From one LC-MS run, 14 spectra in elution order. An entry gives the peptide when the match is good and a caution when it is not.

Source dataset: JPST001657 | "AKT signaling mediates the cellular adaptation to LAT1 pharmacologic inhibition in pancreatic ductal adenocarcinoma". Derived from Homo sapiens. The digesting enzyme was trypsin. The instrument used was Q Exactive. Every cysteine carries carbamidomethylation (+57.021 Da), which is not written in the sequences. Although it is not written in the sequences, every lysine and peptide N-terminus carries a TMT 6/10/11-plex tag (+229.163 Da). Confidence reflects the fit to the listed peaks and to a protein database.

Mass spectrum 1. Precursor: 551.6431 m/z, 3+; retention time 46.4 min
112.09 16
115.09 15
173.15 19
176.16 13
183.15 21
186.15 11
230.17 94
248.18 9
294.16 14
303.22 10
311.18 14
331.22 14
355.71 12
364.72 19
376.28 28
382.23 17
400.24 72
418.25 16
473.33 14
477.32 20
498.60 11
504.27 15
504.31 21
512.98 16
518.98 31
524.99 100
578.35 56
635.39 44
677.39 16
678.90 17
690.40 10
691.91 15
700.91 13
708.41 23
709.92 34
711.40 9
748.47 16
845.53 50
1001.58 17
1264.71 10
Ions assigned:
ion	m/z
y1	376.28
y2	477.32
y4	635.39
y5	748.47
y6	845.53
y9++	578.35
b1	331.22
b2-H3PO4	400.24
b5-H3PO4++	355.71
a1	303.22
prec-H3PO4+++	518.98
int. PGR	311.18
imm R-NH3	112.09
cleaved tag	230.17
Best hit: TS[Phospho]PGRPLGTTK (very high)
Modified residues: phosphorylation on S2
Molecular formula: C63[13C]8H124N17[15N]2O23P
Precursor mass error: +0.6 ppm
Intensity explained: 49%
Protein: UPF0461 protein C5orf24 (C5orf24, Q7Z6I8)
Neutral mass: 1651.907 Da

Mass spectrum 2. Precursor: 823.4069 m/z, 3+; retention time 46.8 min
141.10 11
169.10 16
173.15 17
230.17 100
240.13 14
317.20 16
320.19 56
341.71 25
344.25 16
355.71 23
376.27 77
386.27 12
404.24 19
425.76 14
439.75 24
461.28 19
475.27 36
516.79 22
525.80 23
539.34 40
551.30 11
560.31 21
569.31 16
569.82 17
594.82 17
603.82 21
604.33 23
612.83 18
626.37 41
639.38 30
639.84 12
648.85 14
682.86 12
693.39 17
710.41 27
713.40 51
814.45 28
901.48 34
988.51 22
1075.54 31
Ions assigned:
ion	m/z
y1	376.27
y2	539.34
y3	626.37
y4	713.40
y5	814.45
y6	901.48
y7	988.51
y8	1075.54
b1	386.27
b4-H3PO4	639.38
b4-H3PO4++	320.19
b5-H3PO4	710.41
b5-H3PO4++	355.71
b6-H3PO4++	404.24
b7-H3PO4++	439.75
b8-H3PO4++	475.27
b9-H3PO4++	525.80
b10-H3PO4++	569.31
b11-H3PO4++	612.83
int. AP-CO	141.10
int. AP	169.10
int. APA	240.13
cleaved tag	230.17
b10-H3PO4++ M+1	569.82
Best hit: RSPS[Phospho]APAATSSASSSTSSYK (moderate) or RS[Phospho]PSAPAATSSASSSTSSYK (very low)
These differ only in where the modification sits.
Protein: Leucine-rich repeat-containing protein 41 (LRRC41, Q15345)
Neutral mass: 2467.199 Da

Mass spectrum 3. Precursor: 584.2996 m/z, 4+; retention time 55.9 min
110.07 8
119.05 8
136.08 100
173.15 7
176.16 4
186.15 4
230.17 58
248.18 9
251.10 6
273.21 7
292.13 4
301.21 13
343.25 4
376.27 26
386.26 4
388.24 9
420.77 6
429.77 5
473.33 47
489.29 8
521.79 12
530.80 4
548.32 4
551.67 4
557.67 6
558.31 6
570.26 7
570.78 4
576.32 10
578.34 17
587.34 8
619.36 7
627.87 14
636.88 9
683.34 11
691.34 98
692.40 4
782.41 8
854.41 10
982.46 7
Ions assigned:
ion	m/z
y1	376.27
y2	473.33
y7++	570.78
b1	301.21
b2	388.24
b3	489.29
b4	576.32
b5	691.34
b6	854.41
b7	982.46
y5-H3PO4++	420.77
y7-H3PO4++	521.79
y8-H3PO4++	578.34
y9-H3PO4++	627.87
b4-H2O	558.31
a1	273.21
a4	548.32
int. YQ	292.13
imm Y	136.08
cleaved tag	230.17
Best hit: ASTSDYQVISDRQT[Phospho]PK (moderate) or ASTSDYQVIS[Phospho]DRQTPK (very low)
These differ only in where the modification sits.
Protein: Nucleoporin NUP35 (NUP35, Q8NFH5)
Neutral mass: 2333.169 Da

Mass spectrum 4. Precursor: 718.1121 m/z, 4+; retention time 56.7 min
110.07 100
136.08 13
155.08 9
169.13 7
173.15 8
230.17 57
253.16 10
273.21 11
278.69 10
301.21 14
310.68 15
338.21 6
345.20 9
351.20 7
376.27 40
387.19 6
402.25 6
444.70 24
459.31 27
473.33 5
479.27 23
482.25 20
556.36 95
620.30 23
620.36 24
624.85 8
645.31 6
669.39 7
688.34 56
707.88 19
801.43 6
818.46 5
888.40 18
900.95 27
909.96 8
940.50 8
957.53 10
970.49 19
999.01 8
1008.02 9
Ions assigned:
ion	m/z
y1	376.27
y3	620.36
y3++	310.68
b1	301.21
b2	402.25
b5	688.34
b6	801.43
b7	957.53
b7++	479.27
b10++	624.85
y2-CH4SO	459.31
y3-CH4SO	556.36
y3-CH4SO++	278.69
b7-NH3	940.50
b12-H3PO4++	707.88
b16-H3PO4++	900.95
b18-H3PO4++	1008.02
a1	273.21
imm H	110.07
cleaved tag	230.17
Best hit: ATGNDLRPPPPS[Phospho]PSSDLTHPM[Oxidation]K (high)
Modified residues: phosphorylation on S12 and oxidation on M21
Molecular formula: C115[13C]8H200N31[15N]2O41PS
Precursor mass error: -1.9 ppm
Intensity explained: 72%
Protein: Ubiquitin carboxyl-terminal hydrolase 36 (USP36, Q9P275)
Neutral mass: 2868.419 Da

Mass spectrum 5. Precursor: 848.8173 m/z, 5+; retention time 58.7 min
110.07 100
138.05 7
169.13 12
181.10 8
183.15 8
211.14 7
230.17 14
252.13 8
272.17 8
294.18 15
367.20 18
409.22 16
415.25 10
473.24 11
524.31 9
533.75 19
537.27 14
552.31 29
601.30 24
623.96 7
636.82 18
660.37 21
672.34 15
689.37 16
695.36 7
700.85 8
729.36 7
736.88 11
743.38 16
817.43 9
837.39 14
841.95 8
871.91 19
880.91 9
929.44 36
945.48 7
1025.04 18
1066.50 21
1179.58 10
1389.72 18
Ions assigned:
ion	m/z
y2	272.17
y7	743.38
y9	929.44
y10	1066.50
y10++	533.75
y11	1179.58
y13	1389.72
y13++	695.36
b2	415.25
b3	552.31
b4	689.37
b5	817.43
b5++	409.22
b6	945.48
b6++	473.24
b7++	537.27
b8++	601.30
b9++	636.82
b10++	672.34
b11++	700.85
b12++	729.36
b14++	837.39
b15++	880.91
y14-H3PO4++	736.88
y16-H3PO4++	841.95
y20-H3PO4++	1025.04
b15-H2O++	871.91
a3	524.31
int. PL-CO	183.15
int. PL	211.14
int. PVP	294.18
int. PPTA	367.20
imm H	110.07
cleaved tag	230.17
Best hit: GQHHQQQQAAGGSESHPVPPTAPLT[Phospho]PLLHGEGASQQPR (very high)
Modified residues: phosphorylation on T25
Molecular formula: C175[13C]4H281N57[15N]O60P
Precursor mass error: -1.4 ppm
Intensity explained: 90%
Protein: 7SK snRNA methylphosphate capping enzyme (MEPCE, Q7L2J0)
Neutral mass: 4239.050 Da

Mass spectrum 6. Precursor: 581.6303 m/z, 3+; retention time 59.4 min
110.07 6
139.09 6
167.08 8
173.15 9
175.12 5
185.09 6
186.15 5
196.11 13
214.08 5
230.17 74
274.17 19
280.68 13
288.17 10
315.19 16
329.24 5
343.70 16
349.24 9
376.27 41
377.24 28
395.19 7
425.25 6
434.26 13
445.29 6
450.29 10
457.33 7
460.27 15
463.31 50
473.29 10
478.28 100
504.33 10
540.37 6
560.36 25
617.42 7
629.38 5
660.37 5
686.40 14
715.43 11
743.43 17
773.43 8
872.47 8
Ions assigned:
ion	m/z
y1	376.27
y2	463.31
y3	560.36
y3++	280.68
b1	377.24
b2	478.28
b5	743.43
b6	872.47
y2-H2O	445.29
y4-H3PO4	629.38
y4-H3PO4++	315.19
y5-H3PO4	686.40
y5-H3PO4++	343.70
y6-H3PO4	773.43
b2-H2O	460.27
a1	349.24
a2	450.29
a5	715.43
int. PS-H2O	167.08
int. PS	185.09
int. PPAE	395.19
cleaved tag	230.17
Best hit: FTPPAESGS[Phospho]PSK (very high)
Modified residues: phosphorylation on S9
Molecular formula: C69[13C]8H122N15[15N]2O26P
Precursor mass error: -0.2 ppm
Intensity explained: 77%
Protein: Ras-associated and pleckstrin homology domains-containing protein 1 (RAPH1, Q70E73)
Neutral mass: 1741.869 Da

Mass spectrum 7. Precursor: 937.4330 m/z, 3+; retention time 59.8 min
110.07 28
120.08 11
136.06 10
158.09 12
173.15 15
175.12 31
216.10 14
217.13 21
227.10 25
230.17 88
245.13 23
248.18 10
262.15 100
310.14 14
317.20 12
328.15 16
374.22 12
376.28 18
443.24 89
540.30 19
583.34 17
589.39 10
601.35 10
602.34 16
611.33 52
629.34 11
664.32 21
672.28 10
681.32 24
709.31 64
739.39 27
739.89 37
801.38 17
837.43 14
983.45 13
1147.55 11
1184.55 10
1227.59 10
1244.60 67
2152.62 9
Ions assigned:
ion	m/z
y1	175.12
y2	262.15
y6	664.32
y7	801.38
y10	1147.55
y11	1244.60
b1	317.20
b2	374.22
b5	709.31
y1-NH3	158.09
y2-NH3	245.13
y9-NH3	983.45
b3-H3PO4	443.24
b4-H3PO4	540.30
b5-H3PO4	611.33
b7-H3PO4	837.43
a5	681.32
int. TN	216.10
int. PE	227.10
int. PET-H2O	310.14
int. PET	328.15
int. PETTNE	672.28
imm H	110.07
imm F	120.08
cleaved tag	230.17
Best hit: SGS[Phospho]PAPETTNESVPFAQHSSLDSR (very high)
Modified residues: phosphorylation on S3
Molecular formula: C112[13C]4H182N32[15N]O46P
Precursor mass error: +0.5 ppm
Intensity explained: 77%
Protein: Histone-lysine N-methyltransferase SETD1A (SETD1A, O15047)
Neutral mass: 2809.277 Da

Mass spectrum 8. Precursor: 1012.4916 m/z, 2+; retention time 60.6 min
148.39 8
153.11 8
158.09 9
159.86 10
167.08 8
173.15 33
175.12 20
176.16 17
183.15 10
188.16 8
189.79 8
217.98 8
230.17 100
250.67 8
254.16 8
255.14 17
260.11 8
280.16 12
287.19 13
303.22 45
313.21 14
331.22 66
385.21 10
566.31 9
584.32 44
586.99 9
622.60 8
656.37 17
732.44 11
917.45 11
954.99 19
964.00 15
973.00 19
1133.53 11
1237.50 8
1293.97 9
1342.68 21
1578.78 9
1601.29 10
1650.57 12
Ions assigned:
ion	m/z
y1	175.12
y6	656.37
y8	917.45
y12	1342.68
b1	331.22
y1-NH3	158.09
y2-H2O	254.16
y2-NH3	255.14
b4-H3PO4	584.32
a1	303.22
int. PSLS	385.21
cleaved tag	230.17
Best hit: TPSS[Phospho]PLQSCTPSLSPR (moderate) or TPS[Phospho]SPLQSCTPSLSPR (very low)
These differ only in where the modification sits.
Protein: Adrenocortical dysplasia protein homolog (ACD, Q96AP0)
Neutral mass: 2022.969 Da

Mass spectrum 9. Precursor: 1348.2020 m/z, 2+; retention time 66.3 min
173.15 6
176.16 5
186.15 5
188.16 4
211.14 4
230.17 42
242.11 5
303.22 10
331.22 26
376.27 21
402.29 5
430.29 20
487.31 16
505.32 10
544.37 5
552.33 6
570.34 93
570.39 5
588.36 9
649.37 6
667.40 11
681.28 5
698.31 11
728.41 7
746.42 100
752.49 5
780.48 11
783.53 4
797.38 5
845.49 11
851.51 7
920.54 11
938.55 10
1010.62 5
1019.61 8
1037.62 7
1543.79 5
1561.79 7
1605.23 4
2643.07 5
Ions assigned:
ion	m/z
y1	376.27
y2	505.32
y4	649.37
y5	746.42
y6	845.49
b1	331.22
b2	430.29
b3	487.31
y5-H2O	728.41
b4-H3PO4	570.34
b5-H3PO4	667.40
b6-H3PO4	780.48
b7-H3PO4	851.51
b8-H3PO4	938.55
b9-H3PO4	1037.62
a1	303.22
a2	402.29
int. PI	211.14
int. PGS	242.11
cleaved tag	230.17
Best hit: TVGT[Phospho]PIASVPGSTNTGTVPGSEK (moderate) or TVGTPIAS[Phospho]VPGSTNTGTVPGSEK (very low)
These differ only in where the modification sits.
Protein: 26S proteasome non-ATPase regulatory subunit 1 (PSMD1, Q99460)
Neutral mass: 2694.389 Da

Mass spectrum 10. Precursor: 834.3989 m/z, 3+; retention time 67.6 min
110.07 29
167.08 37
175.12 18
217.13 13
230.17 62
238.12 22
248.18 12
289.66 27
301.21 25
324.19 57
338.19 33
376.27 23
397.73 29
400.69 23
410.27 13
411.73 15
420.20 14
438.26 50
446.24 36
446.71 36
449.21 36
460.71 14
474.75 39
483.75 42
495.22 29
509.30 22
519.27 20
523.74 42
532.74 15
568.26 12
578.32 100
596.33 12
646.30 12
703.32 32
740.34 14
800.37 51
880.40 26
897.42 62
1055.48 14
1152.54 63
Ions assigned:
ion	m/z
y1	175.12
y3	420.20
y5	646.30
y6	703.32
y7	800.37
y7++	400.69
y8	897.42
y8++	449.21
y10	1055.48
y11	1152.54
b1	301.21
b2	438.26
b3	509.30
b6++	460.71
b8++	532.74
b9++	568.26
y8-NH3	880.40
b4-H3PO4	578.32
b4-H3PO4++	289.66
b5-H3PO4++	338.19
b6-H3PO4++	411.73
b7-H2O++	495.22
b8-H3PO4++	483.75
b8-H2O++	523.74
b9-H3PO4++	519.27
a2	410.27
imm H	110.07
cleaved tag	230.17
Best hit: AHAS[Phospho]PFSGALTPSAPPGPEMNR (very high)
Modified residues: phosphorylation on S4
Molecular formula: C103[13C]4H167N29[15N]O35PS
Precursor mass error: -1.0 ppm
Intensity explained: 73%
Protein: Protein transport protein Sec16A (SEC16A, O15027)
Neutral mass: 2500.175 Da

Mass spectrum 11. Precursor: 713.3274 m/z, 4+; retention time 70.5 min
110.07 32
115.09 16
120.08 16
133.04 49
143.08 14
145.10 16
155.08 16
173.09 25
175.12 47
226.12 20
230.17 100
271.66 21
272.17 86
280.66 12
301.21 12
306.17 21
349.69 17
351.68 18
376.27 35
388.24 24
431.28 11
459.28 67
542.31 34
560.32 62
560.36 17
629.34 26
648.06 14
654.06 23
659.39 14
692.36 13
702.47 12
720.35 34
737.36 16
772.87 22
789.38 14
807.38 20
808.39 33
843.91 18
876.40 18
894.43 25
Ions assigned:
ion	m/z
y1	175.12
y2	272.17
b1	301.21
b2	388.24
b3	459.28
b4	560.32
b5	720.35
b6	807.38
b7	894.43
y13-H3PO4++	737.36
y14-H3PO4++	772.87
y15-H3PO4++	808.39
y16-H3PO4++	843.91
b4-H2O	542.31
b6-H2O	789.38
b7-H2O	876.40
a3	431.28
a5	692.36
int. AA-CO	115.09
int. AA	143.08
int. AT-CO	145.10
int. AT-H2O	155.08
int. AT	173.09
imm C(cam)	133.04
cleaved tag	230.17
Best hit: ASATCSSATAAASSGLEEWTSRS[Phospho]PR (moderate) or ASATCSSATAAASSGLEEWTS[Phospho]RSPR (very low) or ASATCSSATAAAS[Phospho]SGLEEWTSRSPR (very low) or ASATCSSATAAASS[Phospho]GLEEWTSRSPR (very low)
These differ only in where the modification sits.
Protein: OTU domain-containing protein 5 (OTUD5, Q96G74)
Neutral mass: 2849.280 Da

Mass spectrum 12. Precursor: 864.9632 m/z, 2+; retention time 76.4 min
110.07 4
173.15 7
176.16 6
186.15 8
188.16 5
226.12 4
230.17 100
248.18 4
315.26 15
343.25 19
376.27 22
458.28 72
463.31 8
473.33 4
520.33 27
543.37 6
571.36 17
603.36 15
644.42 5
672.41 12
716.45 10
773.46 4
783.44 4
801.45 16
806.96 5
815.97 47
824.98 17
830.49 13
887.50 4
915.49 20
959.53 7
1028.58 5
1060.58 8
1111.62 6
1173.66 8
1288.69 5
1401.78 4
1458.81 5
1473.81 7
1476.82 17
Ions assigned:
ion	m/z
y1	376.27
y2	463.31
y3	520.33
b1	343.25
b2	458.28
b3	571.36
b4	672.41
b5	801.45
b6	915.49
b7	1028.58
y4-H3PO4	603.36
y5-H3PO4	716.45
y6-H3PO4	830.49
y7-H3PO4	959.53
y8-H3PO4	1060.58
y9-H3PO4	1173.66
y10-H3PO4	1288.69
b5-H2O	783.44
b8-H3PO4	1111.62
a1	315.26
a3	543.37
a4	644.42
a5	773.46
a6	887.50
prec-H3PO4++	815.97
cleaved tag	230.17
Best hit: LDLTENLT[Phospho]GSK (very high)
Modified residues: phosphorylation on T8
Molecular formula: C66[13C]8H128N15[15N]2O27P
Precursor mass error: +0.4 ppm
Intensity explained: 83%
Protein: Proliferation marker protein Ki-67 (MKI67, P46013)
Neutral mass: 1727.912 Da

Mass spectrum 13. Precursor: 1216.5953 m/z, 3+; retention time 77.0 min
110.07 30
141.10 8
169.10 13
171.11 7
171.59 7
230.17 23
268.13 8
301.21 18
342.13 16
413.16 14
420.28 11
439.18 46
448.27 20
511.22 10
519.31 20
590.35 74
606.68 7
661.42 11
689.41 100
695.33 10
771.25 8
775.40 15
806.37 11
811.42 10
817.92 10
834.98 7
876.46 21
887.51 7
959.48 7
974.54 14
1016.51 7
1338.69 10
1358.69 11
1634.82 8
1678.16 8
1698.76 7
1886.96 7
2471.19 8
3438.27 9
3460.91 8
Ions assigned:
ion	m/z
y7	876.46
b1	301.21
b2	448.27
b3	519.31
b4	590.35
b5	689.41
b7	887.51
b8	974.54
b13++	775.40
y9-H3PO4	1016.51
y13-H3PO4	1338.69
a2	420.28
a5	661.42
int. AP-CO	141.10
int. AP	169.10
int. AV	171.11
int. PED	342.13
int. PEDA	413.16
int. PPED	439.18
imm H	110.07
cleaved tag	230.17
Best hit: AFAAVPTSHPPEDAPAQPPTPGPAAS[Phospho]PEQLSFR (high)
Modified residues: phosphorylation on S26
Molecular formula: C158[13C]4H245N41[15N]O52P
Precursor mass error: -0.5 ppm
Intensity explained: 75%
Protein: Protein scribble homolog (SCRIB, Q14160)
Neutral mass: 3646.764 Da

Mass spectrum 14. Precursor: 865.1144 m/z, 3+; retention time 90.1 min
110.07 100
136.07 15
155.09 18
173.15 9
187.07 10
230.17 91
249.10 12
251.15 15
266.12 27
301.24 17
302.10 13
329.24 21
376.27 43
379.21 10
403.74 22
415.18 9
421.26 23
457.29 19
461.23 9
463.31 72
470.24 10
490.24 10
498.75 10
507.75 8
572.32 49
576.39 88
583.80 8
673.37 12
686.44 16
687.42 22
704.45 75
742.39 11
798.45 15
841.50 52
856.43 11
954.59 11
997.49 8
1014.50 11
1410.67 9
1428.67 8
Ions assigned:
ion	m/z
y1	376.27
y2	463.31
y3	576.39
y4	704.45
y5	841.50
y5++	421.26
y6	954.59
b1	329.24
b2	457.29
b3	572.32
b4	673.37
y4-H2O	686.44
y4-NH3	687.42
b5-H3PO4	742.39
b6-H3PO4	856.43
b8-H3PO4	1014.50
b12-H3PO4	1428.67
a1	301.24
int. GE	187.07
int. IH	251.15
int. HQ	266.12
int. GED	302.10
int. IHQ	379.21
int. LGED	415.18
imm H	110.07
cleaved tag	230.17
Best hit: VQDTS[Phospho]NTGLGEDIIHQLSK (moderate) or VQDTSNT[Phospho]GLGEDIIHQLSK (very low)
These differ only in where the modification sits.
Protein: WD repeat-containing protein 75 (WDR75, Q8IWA0)
Neutral mass: 2592.321 Da